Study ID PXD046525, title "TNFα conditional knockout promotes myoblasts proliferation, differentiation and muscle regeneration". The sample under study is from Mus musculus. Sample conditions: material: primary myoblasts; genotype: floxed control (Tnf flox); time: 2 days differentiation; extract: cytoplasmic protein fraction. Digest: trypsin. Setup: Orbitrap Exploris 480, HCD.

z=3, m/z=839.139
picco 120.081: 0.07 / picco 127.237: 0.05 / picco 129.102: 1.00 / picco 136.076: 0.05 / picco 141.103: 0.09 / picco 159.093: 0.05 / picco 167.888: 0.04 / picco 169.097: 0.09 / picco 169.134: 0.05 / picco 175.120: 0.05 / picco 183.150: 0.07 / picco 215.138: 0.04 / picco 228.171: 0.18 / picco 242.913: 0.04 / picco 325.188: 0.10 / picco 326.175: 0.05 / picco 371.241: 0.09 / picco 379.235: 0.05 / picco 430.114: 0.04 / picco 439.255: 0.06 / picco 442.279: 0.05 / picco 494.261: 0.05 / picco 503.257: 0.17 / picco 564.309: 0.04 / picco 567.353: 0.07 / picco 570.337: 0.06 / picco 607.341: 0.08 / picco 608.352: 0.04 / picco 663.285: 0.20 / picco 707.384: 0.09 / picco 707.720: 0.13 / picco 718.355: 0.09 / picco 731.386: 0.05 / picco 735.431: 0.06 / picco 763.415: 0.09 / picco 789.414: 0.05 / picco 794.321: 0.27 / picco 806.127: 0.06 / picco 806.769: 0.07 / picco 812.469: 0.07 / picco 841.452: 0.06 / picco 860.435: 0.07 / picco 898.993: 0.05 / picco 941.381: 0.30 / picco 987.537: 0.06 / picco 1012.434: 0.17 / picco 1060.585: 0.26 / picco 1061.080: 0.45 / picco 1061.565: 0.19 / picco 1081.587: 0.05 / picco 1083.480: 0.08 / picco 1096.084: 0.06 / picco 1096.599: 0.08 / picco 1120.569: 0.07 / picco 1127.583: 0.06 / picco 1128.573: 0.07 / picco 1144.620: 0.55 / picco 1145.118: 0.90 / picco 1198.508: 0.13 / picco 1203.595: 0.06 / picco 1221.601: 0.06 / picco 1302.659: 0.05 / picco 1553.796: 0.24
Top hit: VKPAPLDIKPLSEWEELQAPVR
Match confidence: 0.99
Lower-ranked matches: -
Modifications: none; Bonds covered: 11 of 21; Species: Mus musculus; Order not shown by the fragments: V1-K2, P5-I8, P10-E13, W14-E15, E16-L17, P20-V21
Fragment ions: 159.093 = immonium W | 175.120 = y1 | 228.171 = b2 | 326.175 = PLD internal | 371.241 = y3 | 379.235 = b4-NH3 | 439.255 = PLDI internal | 442.279 = y4 | 494.261 = PAPLD internal | 567.353 = PLDIK internal | 570.337 = y5 | 763.415 = y20+++ | 812.469 = y7 | 841.452 = y14++ | 1060.585 = y18++ | 1061.080 = y18++ 13C | 1096.084 = y19++ | 1127.583 = y9 | 1144.620 = y20++ | 1145.118 = y20++ 13C | 1553.796 = y13